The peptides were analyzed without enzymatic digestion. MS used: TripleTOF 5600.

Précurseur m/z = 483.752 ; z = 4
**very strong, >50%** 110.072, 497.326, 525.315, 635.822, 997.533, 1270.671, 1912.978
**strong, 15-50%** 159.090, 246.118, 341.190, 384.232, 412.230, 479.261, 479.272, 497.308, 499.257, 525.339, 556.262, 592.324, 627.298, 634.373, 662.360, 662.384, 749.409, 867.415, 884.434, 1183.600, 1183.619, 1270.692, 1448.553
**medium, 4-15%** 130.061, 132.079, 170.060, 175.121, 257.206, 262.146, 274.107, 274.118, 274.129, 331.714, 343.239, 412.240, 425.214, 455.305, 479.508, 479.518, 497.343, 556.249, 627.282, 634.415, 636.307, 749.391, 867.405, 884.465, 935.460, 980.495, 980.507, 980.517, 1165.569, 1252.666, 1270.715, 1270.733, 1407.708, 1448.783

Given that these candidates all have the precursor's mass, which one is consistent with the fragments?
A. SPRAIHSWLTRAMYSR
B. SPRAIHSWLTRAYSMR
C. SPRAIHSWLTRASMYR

The answer is SPRAIHSWLTRAMYSR, option A. Matching the b and y ions to the spectrum gives 19 for A, 17 for B and 17 for C.

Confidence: firm, 99%
Assignments: 175.121 (y1 +R), 262.146 (y2 +S), 425.214 (y3 +Y), 556.249 (y4 +M), 627.298 (y5 +A), 884.434 (y7 +TR), 997.533 (y8 +L), 499.257 (y8^2), 1183.600 (y9 +W), 592.324 (y9^2), 1270.671 (y10 +S), 635.822 (y10^2), 1407.708 (y11 +H), 341.190 (b3 +SPR), 412.230 (b4 +A), 525.315 (b5 +I), 662.384 (b6 +H), 749.409 (b7 +S), 935.460 (b8 +W), 867.415 (y7-NH3), 980.495 (y8-NH3), 1165.569 (y9-H2O), 1252.666 (y10-H2O), 384.232 (a4), 497.326 (a5), 634.373 (a6), 479.261 (precursor-H2O^4), 479.508 (precursor-NH3^4), 274.118 (int(SW)), 110.072 (imm. H), 159.090 (imm. W), 479.518 (precursor-H2O^4+i)